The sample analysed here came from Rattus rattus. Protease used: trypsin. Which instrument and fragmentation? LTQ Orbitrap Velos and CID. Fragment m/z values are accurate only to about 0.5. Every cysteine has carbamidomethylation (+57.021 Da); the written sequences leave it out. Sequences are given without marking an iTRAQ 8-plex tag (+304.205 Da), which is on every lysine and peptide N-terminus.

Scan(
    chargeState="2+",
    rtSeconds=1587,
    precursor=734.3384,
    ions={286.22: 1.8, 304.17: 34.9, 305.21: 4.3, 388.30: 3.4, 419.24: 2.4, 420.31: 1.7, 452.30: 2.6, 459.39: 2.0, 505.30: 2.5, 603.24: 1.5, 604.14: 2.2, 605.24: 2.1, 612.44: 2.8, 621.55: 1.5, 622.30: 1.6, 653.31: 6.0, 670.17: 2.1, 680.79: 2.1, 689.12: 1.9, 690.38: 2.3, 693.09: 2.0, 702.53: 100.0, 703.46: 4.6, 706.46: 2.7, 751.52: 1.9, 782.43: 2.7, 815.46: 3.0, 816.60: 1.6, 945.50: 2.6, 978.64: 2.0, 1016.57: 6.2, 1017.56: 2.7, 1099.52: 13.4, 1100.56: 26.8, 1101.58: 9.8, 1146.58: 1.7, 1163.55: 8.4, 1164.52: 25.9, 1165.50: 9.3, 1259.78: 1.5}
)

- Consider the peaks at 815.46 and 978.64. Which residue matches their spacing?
  Observed 163.18, residue mass 163.06, matched to tyrosine (Y).

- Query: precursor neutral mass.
  1466.662 Da, obtained as 2 × (m/z − 1.00728).

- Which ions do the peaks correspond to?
  304.17: y2 +ER, 419.24: y3 +D, 653.31: y5 +YA, 782.43: y6 +E, 945.50: y7 +Y, 1016.57: y8 +A, 452.30: b1 +M(ox), 815.46: b4 +AYE, 978.64: b5 +Y, 1164.52: b7 +AD, 286.22: y2-H2O, 505.30: b2-H2O, 1146.58: b7-H2O, 816.60: b4 isotope, 1017.56: y8 isotope, 1165.50: b7 isotope

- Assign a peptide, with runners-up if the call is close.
  M(ox)AYEYADER
Reliability: 99%

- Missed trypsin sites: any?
  No site was missed.

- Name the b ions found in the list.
  b1, b4, b5 and b7.

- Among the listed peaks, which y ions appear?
  y2, y3, y5, y6, y7 and y8.